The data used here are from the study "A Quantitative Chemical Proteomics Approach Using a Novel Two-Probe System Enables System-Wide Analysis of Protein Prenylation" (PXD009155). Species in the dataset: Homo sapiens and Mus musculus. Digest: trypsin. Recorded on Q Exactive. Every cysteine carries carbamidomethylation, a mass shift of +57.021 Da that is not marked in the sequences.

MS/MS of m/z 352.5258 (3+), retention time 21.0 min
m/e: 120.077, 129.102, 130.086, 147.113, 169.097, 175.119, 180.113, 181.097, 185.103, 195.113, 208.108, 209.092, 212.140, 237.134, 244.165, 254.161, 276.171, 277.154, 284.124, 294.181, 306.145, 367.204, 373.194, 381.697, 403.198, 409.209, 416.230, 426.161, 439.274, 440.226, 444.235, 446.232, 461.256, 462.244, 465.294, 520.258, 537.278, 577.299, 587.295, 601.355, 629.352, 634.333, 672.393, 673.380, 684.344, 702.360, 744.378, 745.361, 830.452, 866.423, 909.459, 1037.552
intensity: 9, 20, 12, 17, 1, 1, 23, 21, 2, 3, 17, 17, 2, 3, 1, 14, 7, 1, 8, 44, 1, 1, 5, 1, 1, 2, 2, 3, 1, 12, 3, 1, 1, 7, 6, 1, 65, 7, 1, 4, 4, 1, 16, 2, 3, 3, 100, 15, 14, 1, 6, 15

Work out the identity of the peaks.
- b7-H2O, 744.378
- PRPAD internal, 537.278
- y2, 294.181
- y1-H2O, 129.102
- y1, 147.113
- b2-H2O, 208.108
- b2-NH3, 209.092
- b7-NH3, 745.361
- PR internal, 254.161
- y7, 830.452
- RPAD internal, 440.226
- y1-NH3, 130.086
- PAD internal, 284.124
- y2-H2O, 276.171
- y5, 577.299
- b4-NH3, 462.244
- b8, 909.459
- b6-H2O, 629.352
- PRPADF internal, 684.344
- PP internal, 195.113
- y3, 409.209
- b3-NH3, 306.145
- y6²⁺, 367.204
- b8-H2O²⁺, 446.232
- PPRPAD internal, 634.333
- y2-NH3, 277.154
- PA internal, 169.097
- b7²⁺, 381.697

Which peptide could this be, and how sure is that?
{"QPPRPADFK": 0.99}